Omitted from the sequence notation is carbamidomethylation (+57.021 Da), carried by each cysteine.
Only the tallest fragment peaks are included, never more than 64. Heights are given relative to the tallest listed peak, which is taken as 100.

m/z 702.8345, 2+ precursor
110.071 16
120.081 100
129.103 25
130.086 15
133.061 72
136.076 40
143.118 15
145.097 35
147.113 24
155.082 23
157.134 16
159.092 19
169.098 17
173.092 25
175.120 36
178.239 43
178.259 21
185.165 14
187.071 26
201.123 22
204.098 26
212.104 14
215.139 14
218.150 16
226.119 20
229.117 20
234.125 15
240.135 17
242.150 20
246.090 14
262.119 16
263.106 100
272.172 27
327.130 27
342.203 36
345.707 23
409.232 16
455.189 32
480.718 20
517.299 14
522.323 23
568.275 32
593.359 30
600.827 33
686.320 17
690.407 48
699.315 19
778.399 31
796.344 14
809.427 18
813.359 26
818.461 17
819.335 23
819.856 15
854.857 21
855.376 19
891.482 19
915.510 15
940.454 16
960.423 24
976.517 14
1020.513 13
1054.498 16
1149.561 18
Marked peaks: 133.06 y1 +N; 204.10 y2 +A; 242.15 b3 +AGI; 568.28 b6 +PND; 809.43 b8 +QL; 940.45 b9 +M; 1054.50 b10 +N; 187.07 y2-NH3; 327.13 internal PND; 455.19 internal PNDQ; 699.32 internal PNDQLM; 120.08 immonium F
Rank 1: AGIPNDQLMNFAN
ID confidence: 0.99
Chemical formula: C60H93N17O20S; Monoisotopic mass: 1403.6503 Da; Error: +2.9 ppm; Matched intensity: 25%; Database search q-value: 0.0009; Peptide ends: one end was not made by the enzyme

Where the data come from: Species sampled: Moorella thermoacetica ATCC 39073. The sample: strain: ATCC 39073. Proteins were proteolysed with trypsin. Setup: Orbitrap Fusion Lumos, HCD.